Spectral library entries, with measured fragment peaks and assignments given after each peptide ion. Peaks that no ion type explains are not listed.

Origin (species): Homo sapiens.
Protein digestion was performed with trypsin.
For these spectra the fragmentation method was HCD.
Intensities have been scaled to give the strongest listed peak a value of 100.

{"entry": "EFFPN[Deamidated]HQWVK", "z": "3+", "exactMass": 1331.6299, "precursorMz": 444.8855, "x": [102.056, 110.072, 120.081, 129.102, 130.086, 147.113, 159.092, 213.087, 246.181, 249.123, 259.108, 266.125, 277.118, 303.822, 349.193, 350.147, 381.153, 398.194, 406.706, 414.215, 432.260, 452.204, 455.232, 478.204, 542.308, 543.293, 551.274, 560.313, 567.231, 664.279, 697.376, 763.351, 812.404, 909.455], "intensity": [2, 4, 100, 8, 9, 12, 5, 6, 3, 9, 3, 2, 2, 2, 10, 2, 3, 3, 5, 1, 3, 1, 25, 2, 1, 3, 1, 7, 2, 3, 7, 3, 10, 1], "label": ["a1", "imm H", "imm F", "y1-H2O", "y1-NH3", "y1", "imm W", "int(PN[Deamidated])", "y2", "a2", "b2-H2O", "int(HQ)", "b2", "y7+++", "y5++", "int(PN[Deamidated]H)", "int(N[Deamidated]HQ)", "y6-NH3++", "y6++", "int(QWV)", "y3", "int(HQW)", "y7++", "int(PN[Deamidated]HQ)", "y4-H2O", "y4-NH3", "int(HQWV)", "y4", "int(N[Deamidated]HQW)", "int(PN[Deamidated]HQW)", "y5", "int(PN[Deamidated]HQWV)", "y6", "y7"]}
Match confidence: 0.99

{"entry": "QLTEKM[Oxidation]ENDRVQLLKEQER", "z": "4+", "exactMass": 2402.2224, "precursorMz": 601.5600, "x": [101.072, 102.056, 175.119, 214.156, 224.140, 225.124, 242.150, 326.171, 345.183, 432.220, 543.251, 561.263, 597.064, 597.310, 597.561, 644.672, 680.826, 689.358, 735.851, 736.348, 764.421, 792.892, 802.444, 828.935, 870.457, 902.460], "intensity": [37, 32, 74, 50, 18, 15, 13, 15, 20, 37, 16, 100, 19, 46, 23, 17, 15, 93, 13, 23, 19, 19, 28, 26, 45, 15], "label": ["a1", "imm E", "y1", "a2", "b2-H2O", "b2-NH3", "b2", "b3-NH3", "y5++", "y3", "y4-H2O", "y4", "prec-H2O++++", "prec-NH3++++", "prec-NH3++++ 13C", "y15+++", "b11++", "y5", "b12-H2O++", "b12-NH3++", "y12++", "b13-NH3++", "y6", "y13++", "y14-CH4SO++", "y14++"]}
Match confidence: 0.90

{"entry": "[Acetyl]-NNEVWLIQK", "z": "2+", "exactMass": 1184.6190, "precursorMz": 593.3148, "x": [102.055, 129.065, 129.102, 130.086, 147.113, 159.092, 242.149, 253.092, 254.077, 257.160, 258.144, 271.104, 275.172, 300.171, 383.120, 388.258, 400.145, 415.196, 499.215, 501.340, 687.418, 786.486, 915.530, 1039.525], "intensity": [13, 9, 23, 15, 19, 13, 9, 15, 23, 16, 25, 16, 39, 16, 23, 34, 31, 8, 7, 36, 100, 47, 40, 6], "label": ["imm E", "a1", "y1-H2O", "y1-NH3", "y1", "imm W", "int(IQ)", "b2-H2O", "b2-NH3", "y2-H2O", "y2-NH3", "b2", "y2", "int(WL)", "b3-NH3", "y3", "b3", "int(EVW)", "b4", "y4", "y5", "y6", "y7", "b8"]}
Match confidence: 0.99

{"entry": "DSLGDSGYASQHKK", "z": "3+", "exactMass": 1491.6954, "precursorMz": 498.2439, "x": [129.104, 130.087, 136.077, 147.114, 171.114, 173.057, 173.130, 175.073, 185.057, 201.125, 203.068, 242.080, 260.090, 266.164, 275.211, 286.142, 298.142, 308.127, 317.112, 349.703, 373.174, 412.271, 431.236, 459.748, 481.256, 494.259, 503.264, 540.331, 551.772, 560.778, 580.282, 589.289, 627.362, 636.825, 645.831, 680.385, 689.350, 698.400, 861.468, 918.490, 1005.523], "intensity": [4, 3, 9, 7, 2, 4, 8, 35, 5, 2, 21, 2, 3, 4, 6, 3, 12, 3, 2, 4, 3, 6, 7, 10, 4, 4, 39, 3, 3, 16, 12, 100, 17, 4, 37, 2, 2, 27, 9, 9, 5], "label": ["y1-H2O", "y1-NH3", "imm Y", "y1", "int(LG)", "int(GD)", "int(SL-CO)", "a2", "b2-H2O", "int(SL)", "b2", "int(GDS-H2O)", "int(GDS)", "int(HK)", "y2", "int(LGD)", "b3-H2O", "int(SGY)", "int(GDSG)", "y6++", "b4", "y3", "y7++", "y8++", "int(SQHK)", "y9-H2O++", "y9++", "y4", "y10-H2O++", "y10++", "y11-H2O++", "y11++", "y5", "y12-H2O++", "y12++", "y6-H2O", "y13++", "y6", "y7", "y8", "y9"]}
Match confidence: 0.99